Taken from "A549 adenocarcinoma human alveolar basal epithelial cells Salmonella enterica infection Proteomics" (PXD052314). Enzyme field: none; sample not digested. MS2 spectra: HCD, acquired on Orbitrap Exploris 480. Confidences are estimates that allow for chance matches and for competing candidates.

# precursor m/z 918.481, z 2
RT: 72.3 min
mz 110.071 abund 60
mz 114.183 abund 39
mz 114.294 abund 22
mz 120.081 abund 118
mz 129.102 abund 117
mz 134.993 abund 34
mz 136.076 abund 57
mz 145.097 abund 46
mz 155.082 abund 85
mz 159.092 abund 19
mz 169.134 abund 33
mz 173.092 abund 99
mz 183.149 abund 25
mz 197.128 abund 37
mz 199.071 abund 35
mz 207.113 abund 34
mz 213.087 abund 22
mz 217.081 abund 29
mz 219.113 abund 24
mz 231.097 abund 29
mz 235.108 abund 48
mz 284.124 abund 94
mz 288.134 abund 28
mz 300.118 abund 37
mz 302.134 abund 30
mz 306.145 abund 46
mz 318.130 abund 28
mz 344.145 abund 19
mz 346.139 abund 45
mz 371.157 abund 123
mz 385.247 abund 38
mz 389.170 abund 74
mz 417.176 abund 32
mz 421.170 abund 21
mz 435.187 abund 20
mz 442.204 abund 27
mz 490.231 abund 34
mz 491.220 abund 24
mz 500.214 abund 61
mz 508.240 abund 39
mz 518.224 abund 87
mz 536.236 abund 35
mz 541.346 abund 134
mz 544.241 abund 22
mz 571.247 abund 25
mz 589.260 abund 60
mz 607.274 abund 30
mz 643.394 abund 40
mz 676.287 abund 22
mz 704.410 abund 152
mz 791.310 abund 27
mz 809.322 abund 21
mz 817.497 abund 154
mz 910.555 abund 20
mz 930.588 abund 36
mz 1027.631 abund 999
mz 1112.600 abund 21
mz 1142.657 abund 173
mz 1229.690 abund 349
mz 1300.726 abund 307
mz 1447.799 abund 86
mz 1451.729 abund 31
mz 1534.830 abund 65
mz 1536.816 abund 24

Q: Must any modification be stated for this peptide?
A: No modifications to list.

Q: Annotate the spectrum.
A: {"120.08": "Imm-F", "136.08": "Imm-Y", "145.10": "a2", "155.08": "b2-H2O", "169.13": "internal PV-CO", "173.09": "b2", "197.13": "internal PV", "199.07": "internal ES-H2O", "207.11": "internal SF-CO", "213.09": "internal DP", "217.08": "internal ES", "219.11": "internal FA", "231.10": "internal TE", "235.11": "internal SF", "284.12": "b3-H2O", "288.13": "internal SFA-H2O", "300.12": "internal SDP", "302.13": "b3", "306.15": "internal SFA", "318.13": "internal TES", "371.16": "b4-H2O", "385.25": "y4", "389.17": "b4", "421.17": "internal FASD", "435.19": "internal ESFA", "508.24": "a5", "518.22": "b5-H2O", "536.24": "b5", "541.35": "y5", "589.26": "b6-H2O", "607.27": "b6", "643.39": "internal PILYR", "704.41": "y6", "817.50": "y7", "1027.63": "y9", "1142.66": "y10", "1229.69": "y11", "1300.73": "y12", "1447.80": "y13", "1451.73": "b13", "1534.83": "y14"}

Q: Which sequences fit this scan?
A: ATESFASDPILYRPVAV
Estimated confidence: very high

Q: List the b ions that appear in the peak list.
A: b2, b3, b4, b5, b6 and b13.

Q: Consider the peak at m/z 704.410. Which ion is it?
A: The ion at m/z 704.410 is y6, corresponding to the last 6 residues (YRPVAV), charge 1+.

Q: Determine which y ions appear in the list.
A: y4, y5, y6, y7, y9, y10, y11, y12, y13 and y14.

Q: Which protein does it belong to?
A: Pyruvate kinase PKM (PKM, P14618, Homo sapiens), residues 94 to 110.